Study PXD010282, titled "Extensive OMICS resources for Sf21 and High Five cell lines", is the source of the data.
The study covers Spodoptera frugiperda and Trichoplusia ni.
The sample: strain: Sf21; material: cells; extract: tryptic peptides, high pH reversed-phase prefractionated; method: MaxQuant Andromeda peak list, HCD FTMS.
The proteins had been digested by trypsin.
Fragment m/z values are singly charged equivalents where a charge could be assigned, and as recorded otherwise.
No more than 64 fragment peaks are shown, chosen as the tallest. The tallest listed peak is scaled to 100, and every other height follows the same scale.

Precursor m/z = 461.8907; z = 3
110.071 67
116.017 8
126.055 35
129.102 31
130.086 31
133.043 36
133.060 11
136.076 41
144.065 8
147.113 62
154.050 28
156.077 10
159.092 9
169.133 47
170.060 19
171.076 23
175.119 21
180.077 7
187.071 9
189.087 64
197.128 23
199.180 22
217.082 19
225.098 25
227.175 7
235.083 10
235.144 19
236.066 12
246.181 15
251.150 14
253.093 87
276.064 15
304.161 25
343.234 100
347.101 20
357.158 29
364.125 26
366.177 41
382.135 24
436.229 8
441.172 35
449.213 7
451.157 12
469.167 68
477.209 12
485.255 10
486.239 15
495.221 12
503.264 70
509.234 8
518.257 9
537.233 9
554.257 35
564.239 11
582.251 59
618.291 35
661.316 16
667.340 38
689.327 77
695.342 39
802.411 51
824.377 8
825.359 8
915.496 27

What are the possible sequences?
  SEDHLIADC[Carbamidomethyl]PVK [near certain, 99%]

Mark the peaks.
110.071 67 H immonium
116.017 8 none
126.055 35 none
129.102 31 y1-H2O+
130.086 31 y1-NH3+
133.043 36 C(cam) immonium
133.060 11 none
136.076 41 none
144.065 8 none
147.113 62 y1+
154.050 28 none
156.077 10 none
159.092 9 none
169.133 47 int PV-CO
170.060 19 none
171.076 23 none
175.119 21 none
180.077 7 none
187.071 9 int AD
189.087 64 a2+
197.128 23 int PV
199.180 22 int LI-CO
217.082 19 b2+
225.098 25 int DH-CO
227.175 7 int LI
235.083 10 none
235.144 19 none
236.066 12 none
246.181 15 y2+
251.150 14 int HL
253.093 87 int DH
276.064 15 int DC[Carbamidomethyl]
304.161 25 none
343.234 100 y3+
347.101 20 int ADC[Carbamidomethyl]
357.158 29 int C[Carbamidomethyl]PV
364.125 26 int EDH-H2O
366.177 41 int DHL
382.135 24 int EDH
436.229 8 none
441.172 35 a4+
449.213 7 none
451.157 12 b4-H2O+
469.167 68 b4+
477.209 12 none
485.255 10 y4-H2O+
486.239 15 y4-NH3+
495.221 12 int EDHL
503.264 70 y4+
509.234 8 none
518.257 9 none
537.233 9 none
554.257 35 a5+
564.239 11 b5-H2O+
582.251 59 b5+
618.291 35 y5+
661.316 16 none
667.340 38 a6+
689.327 77 y6+
695.342 39 b6+
802.411 51 y7+
824.377 8 none
825.359 8 none
915.496 27 y8+

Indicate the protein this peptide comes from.
Protein lin-28 homolog isoform X1 (LOC118282238, A0A9R0ETQ9, Spodoptera frugiperda), residues 186 to 197; the same sequence is also encoded elsewhere (other genes: 2).

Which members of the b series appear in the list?
b2, b4, b5 and b6.

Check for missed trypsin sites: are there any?
No site was missed.